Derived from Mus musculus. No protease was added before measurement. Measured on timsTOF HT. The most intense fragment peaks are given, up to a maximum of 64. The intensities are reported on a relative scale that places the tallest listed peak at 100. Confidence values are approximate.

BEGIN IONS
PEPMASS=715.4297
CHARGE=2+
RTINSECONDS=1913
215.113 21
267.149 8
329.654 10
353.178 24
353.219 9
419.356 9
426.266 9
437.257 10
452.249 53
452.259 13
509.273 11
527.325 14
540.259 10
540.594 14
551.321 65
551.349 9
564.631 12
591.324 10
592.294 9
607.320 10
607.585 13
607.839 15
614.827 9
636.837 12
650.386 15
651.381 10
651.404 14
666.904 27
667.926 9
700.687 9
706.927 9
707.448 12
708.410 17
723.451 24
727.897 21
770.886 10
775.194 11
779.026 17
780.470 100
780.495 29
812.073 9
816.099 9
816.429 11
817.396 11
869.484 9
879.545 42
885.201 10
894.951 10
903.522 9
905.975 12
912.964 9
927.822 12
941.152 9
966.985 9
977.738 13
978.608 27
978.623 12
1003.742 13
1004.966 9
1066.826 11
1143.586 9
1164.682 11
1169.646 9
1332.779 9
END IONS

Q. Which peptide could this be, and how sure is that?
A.
1) PPASVVVGPVVVPRG [secure]

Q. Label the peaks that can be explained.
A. 527.325: y_5, 723.451: y_7, 780.470: y_8, 879.545: y_9, 978.608: y_10, 1332.779: y_14, 666.904: y_14(2+), 353.178: b_4, 452.249: b_5, 551.321: b_6, 650.386: b_7, 903.522: b_10, 215.113: y_2-NH3, 706.927: precursor-NH3(2+), 353.219: VVGP internal

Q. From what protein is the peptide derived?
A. Alpha-2-HS-glycoprotein (Ahsg, P29699), residues 276 to 290.

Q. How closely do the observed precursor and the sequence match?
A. Computed m/z 715.4299, giving -0.3 ppm error.

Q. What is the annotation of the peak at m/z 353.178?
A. mz=353.178; ion=b_4; description=the first 4 residues (PPAS), charge 1+